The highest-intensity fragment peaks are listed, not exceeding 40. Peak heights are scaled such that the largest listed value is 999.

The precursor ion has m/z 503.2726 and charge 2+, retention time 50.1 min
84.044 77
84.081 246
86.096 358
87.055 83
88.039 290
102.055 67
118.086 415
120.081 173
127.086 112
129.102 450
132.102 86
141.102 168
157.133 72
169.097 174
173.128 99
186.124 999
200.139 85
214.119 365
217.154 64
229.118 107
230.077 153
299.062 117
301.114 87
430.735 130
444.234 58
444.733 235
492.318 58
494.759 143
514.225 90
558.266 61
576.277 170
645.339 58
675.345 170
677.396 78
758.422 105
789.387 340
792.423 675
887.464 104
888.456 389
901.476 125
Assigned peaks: 118.086 y1+, 217.154 y2+, 492.318 y4+, 677.396 y6+, 792.423 y7+, 214.119 b2+, 514.225 b5+, 789.387 b7+, 888.456 b8+, 444.733 b8++, 87.055 a1+, 186.124 a2+, 494.759 parent-NH3++, 200.139 int(AK), 230.077 int(DN), 301.114 int(DNA), 84.081 K-NH3 immonium, 88.039 D immonium, 120.081 F immonium
Plausible peptides:
1. NVDNAKFVV	near certain
PTMs: none
Monoisotopic mass: 1004.5291 Da
Error: +1.5 ppm
Share of listed intensity explained: 63%
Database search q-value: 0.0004
Taxon: Homo sapiens
Order not shown by the fragments: N1-V2, N4-A5, K6-F7

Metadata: The specimen is from Homo sapiens. The peptides were analyzed without enzymatic digestion. Measured on Orbitrap Fusion (HCD).